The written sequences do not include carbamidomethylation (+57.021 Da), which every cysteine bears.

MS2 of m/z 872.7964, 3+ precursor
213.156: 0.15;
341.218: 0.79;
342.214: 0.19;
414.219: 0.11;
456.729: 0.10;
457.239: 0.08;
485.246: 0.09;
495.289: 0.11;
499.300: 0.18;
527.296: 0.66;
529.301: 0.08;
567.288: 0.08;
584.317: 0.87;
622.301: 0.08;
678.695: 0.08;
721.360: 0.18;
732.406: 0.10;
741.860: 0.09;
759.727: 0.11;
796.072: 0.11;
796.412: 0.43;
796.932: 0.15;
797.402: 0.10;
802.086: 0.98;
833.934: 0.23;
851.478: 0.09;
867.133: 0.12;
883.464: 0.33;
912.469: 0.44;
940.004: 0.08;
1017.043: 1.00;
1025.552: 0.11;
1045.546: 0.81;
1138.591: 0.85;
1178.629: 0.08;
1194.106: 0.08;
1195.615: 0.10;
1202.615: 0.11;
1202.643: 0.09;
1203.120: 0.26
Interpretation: LVQWGPGLVALQEAEIPEHFGAVR, 90%
PTMs: none; Monoisotopic mass: 2615.3860 Da; Mass error: -7.1 ppm; Share of listed intensity explained: 82%; Bond coverage: 10 of 23; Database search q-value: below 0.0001; From protein: Echinoderm microtubule-associated protein-like 3 (EML3, Q32P44); Position in protein: 538-561; Measured neutral mass: 2615.367 Da
Identified fragments: y8 912.469; y8(2+) 456.729; y9 1025.552; y13(2+) 741.860; y15(2+) 833.934; y16(2+) 883.464; y17(2+) 940.004; y19(2+) 1017.043; y20(2+) 1045.546; y21(2+) 1138.591; y22(2+) 1202.615; y22(3+) 802.086; b2 213.156; b3 341.218; b4 527.296; b5 584.317; b8 851.478; y7-H2O 797.402; y22-NH3(2+) 1194.106; b5-NH3 567.288; b7-NH3 721.360; a4 499.300; precursor-NH3(3+) 867.133; y22(2+) isotope 1203.120

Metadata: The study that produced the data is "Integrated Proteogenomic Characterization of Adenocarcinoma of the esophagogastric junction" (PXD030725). The analysed material came from Homo sapiens. Conditions of this sample: material: esophagogastric junction tissue. Digestion of the proteins employed trypsin. The peptides were measured on autoflex.